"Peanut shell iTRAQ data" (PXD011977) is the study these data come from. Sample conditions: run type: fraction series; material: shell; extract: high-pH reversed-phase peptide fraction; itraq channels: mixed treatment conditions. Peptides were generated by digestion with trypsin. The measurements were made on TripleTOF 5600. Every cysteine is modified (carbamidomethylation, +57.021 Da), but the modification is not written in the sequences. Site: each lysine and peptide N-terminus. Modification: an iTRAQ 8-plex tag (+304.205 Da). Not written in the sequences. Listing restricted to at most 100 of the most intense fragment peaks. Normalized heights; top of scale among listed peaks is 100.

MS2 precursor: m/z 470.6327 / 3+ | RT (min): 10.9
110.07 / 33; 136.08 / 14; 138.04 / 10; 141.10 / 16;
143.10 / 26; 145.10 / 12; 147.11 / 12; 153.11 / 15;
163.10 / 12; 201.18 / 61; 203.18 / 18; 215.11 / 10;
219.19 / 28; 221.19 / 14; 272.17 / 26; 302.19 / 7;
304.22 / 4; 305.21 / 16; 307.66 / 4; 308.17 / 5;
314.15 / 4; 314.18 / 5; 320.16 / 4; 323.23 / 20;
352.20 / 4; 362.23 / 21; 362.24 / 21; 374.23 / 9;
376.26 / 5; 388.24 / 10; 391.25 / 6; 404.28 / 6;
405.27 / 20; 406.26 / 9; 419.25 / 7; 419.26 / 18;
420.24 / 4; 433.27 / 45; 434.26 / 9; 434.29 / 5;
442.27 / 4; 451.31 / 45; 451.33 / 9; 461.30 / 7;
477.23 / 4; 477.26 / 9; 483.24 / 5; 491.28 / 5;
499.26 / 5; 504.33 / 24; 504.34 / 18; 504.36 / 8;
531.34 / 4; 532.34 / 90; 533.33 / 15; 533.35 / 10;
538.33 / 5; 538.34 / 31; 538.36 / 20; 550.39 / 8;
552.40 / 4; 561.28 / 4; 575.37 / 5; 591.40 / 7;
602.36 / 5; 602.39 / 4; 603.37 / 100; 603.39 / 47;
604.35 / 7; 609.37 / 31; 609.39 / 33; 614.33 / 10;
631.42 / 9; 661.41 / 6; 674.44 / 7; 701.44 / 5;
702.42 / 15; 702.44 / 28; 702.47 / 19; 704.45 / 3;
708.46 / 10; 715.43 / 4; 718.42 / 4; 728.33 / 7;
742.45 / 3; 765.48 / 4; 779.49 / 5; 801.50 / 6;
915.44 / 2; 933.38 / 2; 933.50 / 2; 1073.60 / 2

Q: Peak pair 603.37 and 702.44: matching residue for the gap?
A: It works out to 99.07, which fits valine (V) (residue mass 99.07).

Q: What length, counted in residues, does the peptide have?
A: Length: 9 residues.

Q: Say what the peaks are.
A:
451.31: y1
538.34: y2
609.39: y3
708.46: y4
362.23: b1
433.27: b2
532.34: b3
603.37: b4
702.44: b5
801.50: b6
434.29: y1-NH3
405.27: a2
504.34: a3
674.44: a5
305.21: cleaved tag

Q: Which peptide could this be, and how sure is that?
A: GAVAVVASK, 99%

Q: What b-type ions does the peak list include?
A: b1, b2, b3, b4, b5 and b6.

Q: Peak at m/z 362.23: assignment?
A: That peak, m/z 362.23, is b1: the first residue (G), charge 1+.

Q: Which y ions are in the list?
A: y1, y2, y3 and y4.